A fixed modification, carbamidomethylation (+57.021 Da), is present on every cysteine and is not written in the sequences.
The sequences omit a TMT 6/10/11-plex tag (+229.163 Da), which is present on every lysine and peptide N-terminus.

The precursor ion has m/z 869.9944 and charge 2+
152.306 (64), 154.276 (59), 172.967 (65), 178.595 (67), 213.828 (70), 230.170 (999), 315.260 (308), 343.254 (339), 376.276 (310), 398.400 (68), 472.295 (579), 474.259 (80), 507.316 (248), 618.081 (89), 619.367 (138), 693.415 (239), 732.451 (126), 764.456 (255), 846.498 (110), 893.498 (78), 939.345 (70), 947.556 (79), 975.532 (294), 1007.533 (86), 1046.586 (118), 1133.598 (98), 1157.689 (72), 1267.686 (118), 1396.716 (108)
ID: IEFLNEASVMK, probability 99%
Calculated mass: 1737.9741 Da; Precursor error: +0.1 ppm; Matched intensity: 85%; Observed mass: 1737.974 Da
Assignments: 230.170 (cleaved tag), 472.295 (b2), 343.254 (b1), 376.276 (y1), 315.260 (a1), 975.532 (b6), 764.456 (y5), 507.316 (y2), 693.415 (y4), 619.367 (b3), 732.451 (b4), 1046.586 (b7), 1267.686 (y9), 846.498 (b5), 1396.716 (y10), 1133.598 (b8), 1007.533 (y7), 893.498 (y6)

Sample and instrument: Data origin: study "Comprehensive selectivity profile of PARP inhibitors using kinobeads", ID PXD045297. Species: Homo sapiens. Conditions of this sample: material: lysate mix of HEK293, K-562, HepG2 cells and placenta; method: kinobeads pull-down, TMT labelled. Proteolytic enzyme: trypsin.